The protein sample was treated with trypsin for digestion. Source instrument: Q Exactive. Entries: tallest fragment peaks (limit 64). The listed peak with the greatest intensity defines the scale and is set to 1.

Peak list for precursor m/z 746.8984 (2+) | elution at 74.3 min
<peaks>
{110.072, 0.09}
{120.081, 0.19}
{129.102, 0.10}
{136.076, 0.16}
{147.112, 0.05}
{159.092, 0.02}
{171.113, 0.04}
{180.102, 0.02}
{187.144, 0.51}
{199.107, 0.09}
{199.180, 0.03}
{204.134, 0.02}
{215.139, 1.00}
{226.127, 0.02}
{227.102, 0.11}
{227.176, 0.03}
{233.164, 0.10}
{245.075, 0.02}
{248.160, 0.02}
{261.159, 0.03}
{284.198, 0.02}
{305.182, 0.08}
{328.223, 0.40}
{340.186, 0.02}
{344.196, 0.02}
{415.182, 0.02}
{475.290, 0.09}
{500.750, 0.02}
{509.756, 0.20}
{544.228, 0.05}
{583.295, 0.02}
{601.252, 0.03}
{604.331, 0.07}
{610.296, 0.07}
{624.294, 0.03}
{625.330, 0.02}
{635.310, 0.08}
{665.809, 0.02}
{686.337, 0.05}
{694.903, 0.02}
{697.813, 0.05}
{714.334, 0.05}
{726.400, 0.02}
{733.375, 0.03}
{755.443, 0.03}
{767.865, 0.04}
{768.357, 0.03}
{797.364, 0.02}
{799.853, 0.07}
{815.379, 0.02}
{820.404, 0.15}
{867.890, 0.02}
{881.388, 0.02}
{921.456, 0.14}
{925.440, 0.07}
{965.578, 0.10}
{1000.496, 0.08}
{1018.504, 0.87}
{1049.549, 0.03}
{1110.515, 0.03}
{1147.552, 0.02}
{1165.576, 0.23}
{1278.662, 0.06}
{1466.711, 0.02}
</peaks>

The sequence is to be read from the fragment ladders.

Taking the precursor at m/z 746.8984 with its charge of 2+, we get a neutral mass of 1491.782 Da.

y series, read from the C-terminus, starting from water plus a proton (19.018):
y1 147.112: +128.094 = K
y2 204.134: +57.022 = G
y3 305.182: +101.048 = T
y(n) 604.331: +299.149 = maybe L/I + W; order not shown
y(n) 733.375: +129.044 = E
y(n) 820.404: +87.029 = S
y(n) 921.456: +101.052 = T
y(n) 1165.576: +244.120 = maybe F + P, or L/I + M; order not shown
y(n) 1278.662: +113.086 = L/I
Beyond the last y ion, up to the whole peptide (MH+): 214.13 = maybe L/I + T; order not shown

Beginning at a proton (1.007), read the b ions from the N-terminus:
b2 215.139: +214.132 = maybe L/I + T; order not shown
b3 328.223: +113.084 = L/I
b4 475.290: +147.067 = F
b(n) 1018.504: +543.214 = a gap of unknown composition

Across the two ladders, b 475.290 to the complement of y 921.456: 97.05 = P
Across the two ladders, b 1018.504 to the complement of y 604.331: 129.04 = E
Across the two ladders, b 1018.504 to the complement of y 305.182: 170.11 = maybe A + V, or G + L/I; order not shown

Result: {214.132}LFPTSEE{170.11}TGK, incomplete where a mass is shown. I and L are not distinguished.

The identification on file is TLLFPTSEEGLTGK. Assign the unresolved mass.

The gap of 214.132 is TL, calculated 214.132.
The gap of 170.11 is GL, calculated 170.106.
Whole peptide: calculated 1491.782 Da, measured 1491.782.

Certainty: almost certain, 99%
Assigned peaks: imm F = 120.081 | y(1)-H2O = 129.102 | y(1) = 147.112 | int GL = 171.113 | a(2) = 187.144 | int PT = 199.107 | int LL-CO = 199.180 | y(2) = 204.134 | b(2) = 215.139 | int LL = 227.176 | int LF-CO = 233.164 | int LF = 261.159 | y(3) = 305.182 | b(3) = 328.223 | int PTSE = 415.182 | b(4) = 475.290 | y(10)-H2O++ = 500.750 | y(10)++ = 509.756 | int PTSEE = 544.228 | y(11)++ = 583.295 | y(6) = 604.331 | y(7) = 733.375 | y(8) = 820.404 | y(9) = 921.456 | b(9)-H2O = 1000.496 | b(9) = 1018.504 | y(11)-H2O = 1147.552 | y(11) = 1165.576 | y(12) = 1278.662